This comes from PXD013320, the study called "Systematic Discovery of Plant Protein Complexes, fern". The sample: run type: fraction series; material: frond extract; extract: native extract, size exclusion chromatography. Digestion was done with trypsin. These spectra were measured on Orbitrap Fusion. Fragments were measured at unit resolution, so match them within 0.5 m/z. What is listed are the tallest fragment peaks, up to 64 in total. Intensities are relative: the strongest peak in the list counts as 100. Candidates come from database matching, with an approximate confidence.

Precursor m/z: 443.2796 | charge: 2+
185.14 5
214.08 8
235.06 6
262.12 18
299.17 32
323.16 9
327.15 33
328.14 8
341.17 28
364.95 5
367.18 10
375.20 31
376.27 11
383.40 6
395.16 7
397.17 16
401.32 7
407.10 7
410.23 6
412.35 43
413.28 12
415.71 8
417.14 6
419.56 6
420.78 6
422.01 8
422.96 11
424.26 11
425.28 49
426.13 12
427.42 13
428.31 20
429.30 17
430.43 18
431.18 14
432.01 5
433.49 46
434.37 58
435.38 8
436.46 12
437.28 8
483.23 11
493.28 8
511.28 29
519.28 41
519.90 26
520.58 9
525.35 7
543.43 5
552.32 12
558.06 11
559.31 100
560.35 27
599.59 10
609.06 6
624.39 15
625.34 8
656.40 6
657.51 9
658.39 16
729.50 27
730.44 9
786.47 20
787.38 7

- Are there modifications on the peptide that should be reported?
  The answer is no.

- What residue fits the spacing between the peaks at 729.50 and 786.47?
  The match is glycine (G): gap 56.97, residue mass 57.02.

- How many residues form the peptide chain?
  9 residues.

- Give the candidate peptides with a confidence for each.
  VGGLLALSR (confident, 98%)

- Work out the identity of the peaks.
  214.08 [b3] | 262.12 [y2] | 327.15 [b4] | 375.20 [y3] | 376.27 [y3 iso1] | 434.37 [p-H2O²⁺] | 493.28 [b6-H2O] | 511.28 [b6] | 559.31 [y5] | 560.35 [y5 iso1] | 624.39 [b7] | 625.34 [b7 iso1] | 729.50 [y7] | 730.44 [y7 iso1] | 786.47 [y8] | 787.38 [y8 iso1]

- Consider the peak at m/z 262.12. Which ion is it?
  The signal at m/z 262.12 is annotated y2: the last 2 residues (SR), charge 1+.

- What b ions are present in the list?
  b3, b4, b6 and b7.